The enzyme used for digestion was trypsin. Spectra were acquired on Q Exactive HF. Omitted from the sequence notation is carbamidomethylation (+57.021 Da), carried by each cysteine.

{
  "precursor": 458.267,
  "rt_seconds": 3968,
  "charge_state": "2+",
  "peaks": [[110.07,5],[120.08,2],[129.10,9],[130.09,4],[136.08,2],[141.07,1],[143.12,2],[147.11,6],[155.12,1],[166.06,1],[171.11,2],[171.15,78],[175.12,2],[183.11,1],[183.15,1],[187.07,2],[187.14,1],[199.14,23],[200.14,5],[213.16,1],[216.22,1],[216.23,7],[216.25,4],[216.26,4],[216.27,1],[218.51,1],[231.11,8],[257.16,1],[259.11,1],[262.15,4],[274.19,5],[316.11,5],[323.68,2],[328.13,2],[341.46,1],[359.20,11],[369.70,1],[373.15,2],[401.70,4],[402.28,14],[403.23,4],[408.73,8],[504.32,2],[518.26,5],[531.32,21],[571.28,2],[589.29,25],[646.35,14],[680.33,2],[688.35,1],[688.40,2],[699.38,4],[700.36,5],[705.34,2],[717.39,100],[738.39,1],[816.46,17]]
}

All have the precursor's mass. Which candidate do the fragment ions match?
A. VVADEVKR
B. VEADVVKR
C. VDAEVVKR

Pick A, VVADEVKR.

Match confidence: very likely, 95%
Marked peaks:
175.12	y1
402.28	y3
531.32	y4
646.35	y5
323.68	y5++
717.39	y6
359.20	y6++
816.46	y7
408.73	y7++
199.14	b2
257.16	y4-H2O++
699.38	y6-H2O
700.36	y6-NH3
171.15	a2
143.12	VA-CO internal
171.11	VA internal
187.07	AD internal
316.11	ADE internal